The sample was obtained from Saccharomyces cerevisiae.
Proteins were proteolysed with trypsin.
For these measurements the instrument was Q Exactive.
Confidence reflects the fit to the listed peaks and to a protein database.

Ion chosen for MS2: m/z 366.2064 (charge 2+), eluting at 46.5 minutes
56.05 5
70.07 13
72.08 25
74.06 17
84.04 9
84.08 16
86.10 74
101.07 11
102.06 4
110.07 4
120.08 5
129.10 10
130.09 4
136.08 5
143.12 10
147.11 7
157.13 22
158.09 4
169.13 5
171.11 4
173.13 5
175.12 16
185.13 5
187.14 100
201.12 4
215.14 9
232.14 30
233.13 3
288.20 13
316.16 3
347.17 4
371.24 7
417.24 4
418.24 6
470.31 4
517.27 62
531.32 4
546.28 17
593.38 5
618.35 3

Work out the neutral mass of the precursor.
A neutral mass of 730.398 Da follows from (m/z − 1.00728) × 2.

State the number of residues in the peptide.
Residue count: 7.

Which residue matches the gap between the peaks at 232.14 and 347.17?
The gap comes to 115.03. The residue that fits is asparagine (N) with deamidation, residue mass 115.03.

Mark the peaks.
74.06 (a1); 86.10 (imm(L/I)); 143.12 (int. IG-CO); 158.09 (y1-NH3); 171.11 (int. IG); 175.12 (y1); 187.14 (a2); 215.14 (b2); 232.14 (y2); 347.17 (y3); 517.27 (y5)

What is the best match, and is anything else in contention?
1. TIGLN[Deamidated]GR - 95%

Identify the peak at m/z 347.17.
Peak m/z 347.17 -> y3: the last 3 residues (NGR), charge 1+.

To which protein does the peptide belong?
UBX domain-containing protein 2 (UBX2, Q04228), residues 114 to 120.

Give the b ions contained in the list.
b2.

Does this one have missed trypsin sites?
It has none.